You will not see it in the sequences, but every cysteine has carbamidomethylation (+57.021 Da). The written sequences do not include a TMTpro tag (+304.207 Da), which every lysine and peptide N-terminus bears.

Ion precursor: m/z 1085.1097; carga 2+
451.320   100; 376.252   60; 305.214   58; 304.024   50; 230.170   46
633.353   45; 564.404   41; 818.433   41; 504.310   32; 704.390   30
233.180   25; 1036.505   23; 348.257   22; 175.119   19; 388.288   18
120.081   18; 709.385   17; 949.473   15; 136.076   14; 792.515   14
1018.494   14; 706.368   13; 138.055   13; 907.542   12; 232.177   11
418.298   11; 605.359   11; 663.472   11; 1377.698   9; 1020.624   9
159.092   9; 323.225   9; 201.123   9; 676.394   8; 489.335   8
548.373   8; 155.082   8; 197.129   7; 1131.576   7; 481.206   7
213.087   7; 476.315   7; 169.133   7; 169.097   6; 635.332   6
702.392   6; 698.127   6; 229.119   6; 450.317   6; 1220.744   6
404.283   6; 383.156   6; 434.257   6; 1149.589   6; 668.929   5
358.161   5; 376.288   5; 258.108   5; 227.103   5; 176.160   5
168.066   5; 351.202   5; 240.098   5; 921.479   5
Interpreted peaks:
* 451.32 = y1
* 564.40 = y2
* 663.47 = y3
* 792.52 = y4
* 907.54 = y5
* 1020.62 = y6
* 1220.74 = y8
* 676.39 = y9++
* 376.25 = b1
* 504.31 = b2
* 633.35 = b3
* 704.39 = b4
* 818.43 = b5
* 949.47 = b6
* 1036.51 = b7
* 1149.59 = b8
* 1377.70 = b10
* 1018.49 = b7-H2O
* 1131.58 = b8-H2O
* 348.26 = a1
* 476.32 = a2
* 605.36 = a3
* 921.48 = a6
* 201.12 = int(SL)
* 229.12 = int(LD)
* 240.10 = int(QE-H2O)
* 258.11 = int(QE)
* 358.16 = int(LDE)
* 305.21 = intact tag
Peptide: AQEANMSLLDEVLK (confident, 99%)
Chemical formula: C82[13C]14H163N19[15N]4O30S; Precursor mass error: +1.9 ppm; Matched intensity: 60%; Backbone bonds with an ion: 13 of 13; Source protein: Alpha-aminoadipic semialdehyde synthase, mitochondrial (Aass, A2VCW9); Protein's organism: Rattus norvegicus; Neutral mass: 2168.205 Da; Residues whose order the peaks leave open: none

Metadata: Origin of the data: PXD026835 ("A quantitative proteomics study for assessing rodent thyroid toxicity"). Species: Rattus norvegicus. The sample: strain: Wistar (RjHan:WI), male; material: liver; fraction: 2. Digestion of the proteins employed trypsin. The fragmentation method was HCD, and the measurements were made on Q Exactive HF.